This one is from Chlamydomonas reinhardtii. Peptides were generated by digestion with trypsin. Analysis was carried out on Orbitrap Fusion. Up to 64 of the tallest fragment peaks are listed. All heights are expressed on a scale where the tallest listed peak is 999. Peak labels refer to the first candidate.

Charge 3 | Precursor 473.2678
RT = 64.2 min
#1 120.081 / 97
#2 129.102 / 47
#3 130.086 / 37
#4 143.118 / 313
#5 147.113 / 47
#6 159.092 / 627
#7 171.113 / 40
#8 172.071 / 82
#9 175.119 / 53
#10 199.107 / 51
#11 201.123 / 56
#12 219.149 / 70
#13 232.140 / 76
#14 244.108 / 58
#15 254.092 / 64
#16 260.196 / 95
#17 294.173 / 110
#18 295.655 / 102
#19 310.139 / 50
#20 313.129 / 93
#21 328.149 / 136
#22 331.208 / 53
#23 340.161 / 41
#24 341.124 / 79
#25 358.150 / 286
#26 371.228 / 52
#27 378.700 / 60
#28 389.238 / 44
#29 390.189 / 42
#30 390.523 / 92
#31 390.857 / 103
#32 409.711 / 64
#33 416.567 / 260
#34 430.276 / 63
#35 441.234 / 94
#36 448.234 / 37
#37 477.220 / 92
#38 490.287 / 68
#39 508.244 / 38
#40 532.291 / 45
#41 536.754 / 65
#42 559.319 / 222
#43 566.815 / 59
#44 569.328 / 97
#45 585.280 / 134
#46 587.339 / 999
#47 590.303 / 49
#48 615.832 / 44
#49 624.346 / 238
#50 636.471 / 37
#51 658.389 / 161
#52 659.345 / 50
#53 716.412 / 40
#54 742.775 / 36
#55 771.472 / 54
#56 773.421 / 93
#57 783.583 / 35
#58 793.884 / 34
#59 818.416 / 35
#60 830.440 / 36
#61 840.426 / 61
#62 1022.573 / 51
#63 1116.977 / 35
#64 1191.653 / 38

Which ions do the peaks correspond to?
143.118 [a2] | 171.113 [b2] | 175.119 [y1] | 232.140 [y2] | 331.208 [y3] | 340.161 [int PQN] | 416.567 [y11^3+] | 430.276 [y4] | 477.220 [int PQNH] | 559.319 [y5] | 566.815 [y10-H2O^2+] | 590.303 [int PQNHL] | 615.832 [y11-NH3^2+] | 624.346 [y11^2+] | 658.389 [y6] | 771.472 [y7] | 1022.573 [y9]

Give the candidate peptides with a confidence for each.
  GIPQNHLVEVVGR	firm, 99%
Likely interfering peptide: NGWPTELK, 2+, precursor 472.75. Ions: 147.113 [y1] | 172.071 [b2] | 260.196 [y2] | 358.150 [b3] | 389.238 [y3] | 490.287 [y4] | 587.339 [y5] | 773.421 [y6] | 830.440 [y7]